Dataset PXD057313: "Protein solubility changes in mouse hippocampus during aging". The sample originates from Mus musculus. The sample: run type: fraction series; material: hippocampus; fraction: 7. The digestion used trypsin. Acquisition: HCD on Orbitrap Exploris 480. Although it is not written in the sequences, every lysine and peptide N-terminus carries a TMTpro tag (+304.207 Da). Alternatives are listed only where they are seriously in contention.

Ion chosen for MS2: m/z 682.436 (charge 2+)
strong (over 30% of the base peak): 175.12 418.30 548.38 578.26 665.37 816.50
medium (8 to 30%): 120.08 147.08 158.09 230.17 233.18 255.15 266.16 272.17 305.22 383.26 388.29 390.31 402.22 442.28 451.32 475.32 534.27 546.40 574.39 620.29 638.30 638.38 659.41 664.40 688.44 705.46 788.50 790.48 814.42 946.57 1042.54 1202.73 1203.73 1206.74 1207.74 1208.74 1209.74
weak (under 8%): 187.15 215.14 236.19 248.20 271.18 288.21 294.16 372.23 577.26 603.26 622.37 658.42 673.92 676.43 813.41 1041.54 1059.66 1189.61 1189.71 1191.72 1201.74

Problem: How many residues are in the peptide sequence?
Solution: 7 residues in total.

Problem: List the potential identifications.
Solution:
1) IGVNQPK 0.99

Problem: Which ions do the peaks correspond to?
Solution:
451.32  y1+
548.38  y2+
676.43  y3+
790.48  y4+
946.57  y6+
418.30  b1+
475.32  b2+
574.39  b3+
688.44  b4+
816.50  b5+
658.42  y3-H2O+
659.41  y3-NH3+
390.31  a1+
546.40  a3+
788.50  a5+
673.92  precursor-NH3++
305.22  intact tag

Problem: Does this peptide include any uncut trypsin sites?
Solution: Zero.